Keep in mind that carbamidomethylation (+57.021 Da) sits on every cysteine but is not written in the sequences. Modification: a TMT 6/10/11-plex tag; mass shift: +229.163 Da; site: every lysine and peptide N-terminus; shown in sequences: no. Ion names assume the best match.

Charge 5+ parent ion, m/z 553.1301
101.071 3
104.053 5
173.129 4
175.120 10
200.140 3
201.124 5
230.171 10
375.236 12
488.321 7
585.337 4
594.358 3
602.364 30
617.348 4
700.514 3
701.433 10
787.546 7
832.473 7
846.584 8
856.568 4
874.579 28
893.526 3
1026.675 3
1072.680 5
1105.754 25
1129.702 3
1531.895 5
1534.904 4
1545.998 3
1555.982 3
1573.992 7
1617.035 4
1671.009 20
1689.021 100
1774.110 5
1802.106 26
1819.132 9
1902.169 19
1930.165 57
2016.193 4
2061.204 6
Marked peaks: 175.12 (y1 +R); 375.24 (y3 +SL); 488.32 (y4 +I); 602.36 (y5 +N); 701.43 (y6 +V); 832.47 (y7 +M); 700.51 (b2 +KI); 787.55 (b3 +S); 874.58 (b4 +S); 1072.68 (b6 +PT); 1129.70 (b7 +G); 1573.99 (b9 +SK); 1689.02 (b10 +D); 1802.11 (b11 +L); 1930.17 (b12 +Q); 2061.20 (b13 +M); 585.34 (y5-NH3); 856.57 (b4-H2O); 1555.98 (b9-H2O); 1671.01 (b10-H2O); 846.58 (a4); 1546.00 (a9); 1774.11 (a11); 1902.17 (a12); 173.13 (internal IS-CO); 201.12 (internal IS); 617.35 (internal GSKD); 101.07 (immonium Q); 104.05 (immonium M); 230.17 (intact tag)
Likeliest peptide: KISSPTGSKDLQMVNISLR
Confidence in the match: 99%
Mods: only the fixed ones; Error: +0.0 ppm; Bond coverage: 14 of 18; From protein: Prohibitin-2 (PHB2, Q99623); Species: Homo sapiens; Precursor neutral mass: 2760.614 Da; Order not fixed by the main ion series: K1-I2, P5-T6, S8-K9, S17-L18

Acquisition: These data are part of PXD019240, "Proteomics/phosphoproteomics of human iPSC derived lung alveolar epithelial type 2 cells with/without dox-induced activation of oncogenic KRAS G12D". The sample is from Homo sapiens. Experimental condition: strain: iPSC line with NKX2-1 GFP and SFTPC tdTomato reporters; material: iPSC-derived alveolar epithelial type 2 cells; genotype: doxycycline-inducible KRAS G12D in AAVS1; extract: whole proteome; tmt mix: doxycycline vs vehicle. The proteins underwent trypsin digestion. The instrument was Q Exactive HF-X. Note that fragments of known charge are reported as if singly charged.